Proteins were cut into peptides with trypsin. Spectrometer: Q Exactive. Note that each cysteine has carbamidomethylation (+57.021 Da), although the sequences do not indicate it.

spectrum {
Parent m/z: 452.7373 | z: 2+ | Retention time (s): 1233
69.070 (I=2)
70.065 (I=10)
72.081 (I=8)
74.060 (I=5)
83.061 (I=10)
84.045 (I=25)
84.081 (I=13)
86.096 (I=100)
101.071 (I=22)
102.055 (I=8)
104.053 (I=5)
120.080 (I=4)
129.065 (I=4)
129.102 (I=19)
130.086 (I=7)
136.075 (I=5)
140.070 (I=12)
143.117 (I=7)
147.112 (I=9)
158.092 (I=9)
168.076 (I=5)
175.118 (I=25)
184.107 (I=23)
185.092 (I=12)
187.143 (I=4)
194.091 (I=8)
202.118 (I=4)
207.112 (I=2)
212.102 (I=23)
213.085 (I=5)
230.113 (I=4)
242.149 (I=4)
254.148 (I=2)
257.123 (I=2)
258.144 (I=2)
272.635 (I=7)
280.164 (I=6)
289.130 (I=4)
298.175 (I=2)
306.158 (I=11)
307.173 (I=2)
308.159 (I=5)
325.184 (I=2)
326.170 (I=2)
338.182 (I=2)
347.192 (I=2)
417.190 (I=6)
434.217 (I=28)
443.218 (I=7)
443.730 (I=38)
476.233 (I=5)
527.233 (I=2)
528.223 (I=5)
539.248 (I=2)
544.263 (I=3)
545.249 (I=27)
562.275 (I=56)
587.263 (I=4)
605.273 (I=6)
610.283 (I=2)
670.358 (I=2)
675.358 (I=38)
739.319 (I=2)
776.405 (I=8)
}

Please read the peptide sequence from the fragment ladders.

The precursor at m/z 452.7373 with charge 2+ has a neutral mass of 903.460 Da.

y series, C-terminal end first, starting from the mass of water plus a proton (19.018):
y1 175.118: +156.100 = R
y2 306.158: +131.040 = M
y3 434.217: +128.059 = Q
y4 562.275: +128.058 = Q
y5 675.358: +113.083 = L/I
y6 776.405: +101.047 = T
Step from the last y ion to MH+: 128.06 = Q

It matches QTIQQMR, which is 903.460 Da by calculation. These steps cannot tell L from I.

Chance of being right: 0.99
Peaks accounted for:
74.060: imm. T
84.045: imm. Q-NH3
86.096: imm. L/I
101.071: a1
104.053: imm. M
158.092: y1-NH3
175.118: y1
202.118: a2
212.102: b2-H2O
213.085: b2-NH3
230.113: b2
242.149: IQ internal
257.123: QQ internal
289.130: y2-NH3
306.158: y2
325.184: b3-H2O
326.170: b3-NH3
338.182: y5++
417.190: y3-NH3
434.217: y3
443.730: precursor-H2O++
544.263: y4-H2O
545.249: y4-NH3
562.275: y4
675.358: y5
776.405: y6